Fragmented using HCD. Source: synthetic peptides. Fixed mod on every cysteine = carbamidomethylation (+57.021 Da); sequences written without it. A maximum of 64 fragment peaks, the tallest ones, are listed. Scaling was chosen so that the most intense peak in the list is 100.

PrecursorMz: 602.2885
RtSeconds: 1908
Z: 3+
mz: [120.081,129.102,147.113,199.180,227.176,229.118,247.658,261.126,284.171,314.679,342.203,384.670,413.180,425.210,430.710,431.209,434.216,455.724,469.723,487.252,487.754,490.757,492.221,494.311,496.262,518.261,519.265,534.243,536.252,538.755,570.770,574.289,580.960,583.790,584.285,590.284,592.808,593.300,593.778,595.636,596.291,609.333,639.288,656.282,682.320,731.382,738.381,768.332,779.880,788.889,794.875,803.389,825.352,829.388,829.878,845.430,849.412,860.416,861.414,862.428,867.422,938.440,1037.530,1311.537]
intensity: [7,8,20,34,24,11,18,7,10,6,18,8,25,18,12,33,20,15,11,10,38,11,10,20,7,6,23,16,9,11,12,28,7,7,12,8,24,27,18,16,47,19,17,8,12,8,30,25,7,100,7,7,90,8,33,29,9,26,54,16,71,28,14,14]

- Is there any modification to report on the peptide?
  The answer is no.

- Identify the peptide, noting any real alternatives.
  RDGYFEGIEEDPIHK
Probability: 0.99

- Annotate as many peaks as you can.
  825.352 b7; 867.422 y7; 596.291 prec-H2O^3+; 829.878 b14^2+; 738.381 y6; 938.440 b8; 413.180 b7^2+; 768.332 b6; 519.265 y9^2+; 494.311 y4; 147.113 y1; 434.216 y7^2+; 609.333 y5; 425.210 y7-H2O^2+; 247.658 y4^2+; 639.288 b5; 534.243 b9^2+; 1037.530 y9; 1311.537 b11; 469.723 b8^2+; 490.757 y8^2+; 492.221 b4; 284.171 y2; 849.412 y7-H2O; 129.102 y1-H2O; 384.670 b6^2+; 656.282 b11^2+; 120.081 Imm-F; 583.790 y10^2+

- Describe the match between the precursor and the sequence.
  Computed m/z 602.2882, giving +0.5 ppm error.

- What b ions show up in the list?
  b4, b5, b6, b7, b8, b9, b11 and b14.